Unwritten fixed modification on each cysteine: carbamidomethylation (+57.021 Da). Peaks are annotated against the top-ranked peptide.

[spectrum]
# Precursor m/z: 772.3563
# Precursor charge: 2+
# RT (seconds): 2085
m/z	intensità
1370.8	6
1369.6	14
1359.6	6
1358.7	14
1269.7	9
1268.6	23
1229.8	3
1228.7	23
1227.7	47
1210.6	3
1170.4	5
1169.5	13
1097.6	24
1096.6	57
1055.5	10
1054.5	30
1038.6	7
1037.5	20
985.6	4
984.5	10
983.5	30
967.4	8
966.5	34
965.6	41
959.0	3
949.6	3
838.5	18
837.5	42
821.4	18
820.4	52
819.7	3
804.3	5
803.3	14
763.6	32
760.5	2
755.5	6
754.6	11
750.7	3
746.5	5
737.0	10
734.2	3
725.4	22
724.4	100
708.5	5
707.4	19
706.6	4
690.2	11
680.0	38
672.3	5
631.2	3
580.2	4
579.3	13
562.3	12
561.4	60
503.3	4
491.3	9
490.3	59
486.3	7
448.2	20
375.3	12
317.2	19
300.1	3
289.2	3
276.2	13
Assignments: y2 +TR 276.2, y3 +V 375.3, y4 +D 490.3, y5 +A 561.4, y6 +Y 724.4, y7 +I 837.5, y8 +Q 965.6, y9 +M 1096.6, y10 +M 1227.7, y11 +M 1358.7, y11^2+ 680.0, b3 +NAM 317.2, b4 +M 448.2, b5 +M 579.3, b6 +Q 707.4, b7 +I 820.4, b8 +Y 983.5, b9 +A 1054.5, b10 +D 1169.5, b11 +V 1268.6, b12 +T 1369.6, y10-17 1210.6, b3-17 300.1, b7-17 803.3, b9-17 1037.5, a3 289.2, precursor-18^2+ 763.6, y4 13C 491.3, b5 13C 580.2, b6 13C 708.5, y6 13C 725.4, b7-17 13C 804.3, b7 13C 821.4, y7 13C 838.5, b8 13C 984.5, b9-17 13C 1038.6, b9 13C 1055.5, y9 13C 1097.6, b10 13C 1170.4, y10 13C 1228.7, b11 13C 1269.7, y11 13C 1359.6, b12 13C 1370.8
Peptide: NAMMMQIYADVTR (confidence 0.99)
Monoisotopic mass: 1542.6993 Da
Precursor mass error: -0.8 ppm
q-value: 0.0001
Source protein: Ribulokinase (araB, A0AAC9QUT7)
Residues: 451-463
Observed mass: 1542.698 Da
Order not shown by the fragments: N1-A2

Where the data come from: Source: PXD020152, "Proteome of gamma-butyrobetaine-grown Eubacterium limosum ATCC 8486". Source species: Eubacterium limosum. Experimental condition: strain: ATCC 8486; genome: CP019962.1; material: cells; treatment: gamma-butyrobetaine as growth substrate; dose: 50 mM; medium: defined anaerobic low salt medium. The sample was digested using trypsin. The peptides were measured on Orbitrap Fusion. Low-resolution MS/MS; allow 0.5 m/z on fragment masses.